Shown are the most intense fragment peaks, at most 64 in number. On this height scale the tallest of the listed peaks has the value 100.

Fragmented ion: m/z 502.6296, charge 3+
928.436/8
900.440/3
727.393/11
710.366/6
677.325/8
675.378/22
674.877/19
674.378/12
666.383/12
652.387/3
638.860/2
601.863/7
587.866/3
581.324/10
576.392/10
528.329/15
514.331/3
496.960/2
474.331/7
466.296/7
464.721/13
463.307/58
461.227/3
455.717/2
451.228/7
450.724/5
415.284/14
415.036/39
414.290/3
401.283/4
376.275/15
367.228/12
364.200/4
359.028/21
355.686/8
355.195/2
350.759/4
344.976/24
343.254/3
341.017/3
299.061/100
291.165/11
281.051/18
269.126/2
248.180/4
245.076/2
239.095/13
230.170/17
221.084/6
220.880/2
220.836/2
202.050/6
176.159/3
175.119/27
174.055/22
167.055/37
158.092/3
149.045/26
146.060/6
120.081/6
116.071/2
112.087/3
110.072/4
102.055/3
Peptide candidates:
1. (tmt)-LK(tmt)EPEFER	0.90
Calculated monoisotopic mass: 1504.8655 Da | Explained intensity: 17% | Bond coverage: 6 of 7
Peak identities:
102.055  immonium E
112.087  immonium R-NH3
120.081  immonium F
158.092  y1-NH3
175.119  y1
230.170  cleaved tag
343.254  b1
350.759  b2²⁺
415.284  b3²⁺
451.228  y3
528.329  b5²⁺
601.863  b6²⁺
666.383  b7²⁺
677.325  y5

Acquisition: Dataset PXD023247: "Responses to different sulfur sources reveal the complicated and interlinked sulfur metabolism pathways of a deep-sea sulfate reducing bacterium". The origin of the sample is Oceanidesulfovibrio marinus. The sample: run type: fraction series; strain: CS1; material: cells. Enzymatic digestion was performed using trypsin. Tandem mass spectra were obtained on Q Exactive Plus by means of HCD fragmentation.